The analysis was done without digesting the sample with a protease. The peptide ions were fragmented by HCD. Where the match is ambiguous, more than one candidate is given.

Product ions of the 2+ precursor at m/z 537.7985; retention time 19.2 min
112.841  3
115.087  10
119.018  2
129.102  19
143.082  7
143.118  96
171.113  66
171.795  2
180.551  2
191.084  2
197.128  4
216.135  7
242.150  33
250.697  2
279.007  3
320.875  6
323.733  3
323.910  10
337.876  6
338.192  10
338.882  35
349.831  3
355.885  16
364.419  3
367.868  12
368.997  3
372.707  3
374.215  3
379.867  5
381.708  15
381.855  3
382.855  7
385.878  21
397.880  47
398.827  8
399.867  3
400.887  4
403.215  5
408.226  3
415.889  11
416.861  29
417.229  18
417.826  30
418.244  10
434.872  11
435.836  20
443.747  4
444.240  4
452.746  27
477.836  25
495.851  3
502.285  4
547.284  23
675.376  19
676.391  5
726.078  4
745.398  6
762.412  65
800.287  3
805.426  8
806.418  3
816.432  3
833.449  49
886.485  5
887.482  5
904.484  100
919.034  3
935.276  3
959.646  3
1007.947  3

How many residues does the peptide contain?
11 residues in total.

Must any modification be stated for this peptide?
No.

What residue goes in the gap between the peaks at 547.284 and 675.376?
Observed difference: 128.092. Matching residue: lysine (K). Residue mass: 128.095.

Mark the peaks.
418.244 y4, 547.284 y5 +E, 675.376 y6 +K, 338.192 y6^2+, 762.412 y7 +S, 381.708 y7^2+, 833.449 y8 +A, 417.229 y8^2+, 904.484 y9 +A, 452.746 y9^2+, 502.285 y10^2+ +V, 171.113 b2 +AV, 242.150 b3 +A, 372.707 y7-18^2+, 408.226 y8-18^2+, 143.118 a2, 115.087 int AA-28, 143.082 int AA, 216.135 int SK

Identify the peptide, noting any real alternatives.
AVAASKERSGV [high, 99%]

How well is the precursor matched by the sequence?
Error in ppm: -0.4 (calculated m/z 537.7987).

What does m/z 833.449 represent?
Ion y8 is the peak at m/z 833.449: the last 8 residues (ASKERSGV), charge 1+.

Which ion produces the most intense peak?
m/z 904.484 represents y9, namely the last 9 residues (AASKERSGV), charge 1+.

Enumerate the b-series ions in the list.
b2 and b3.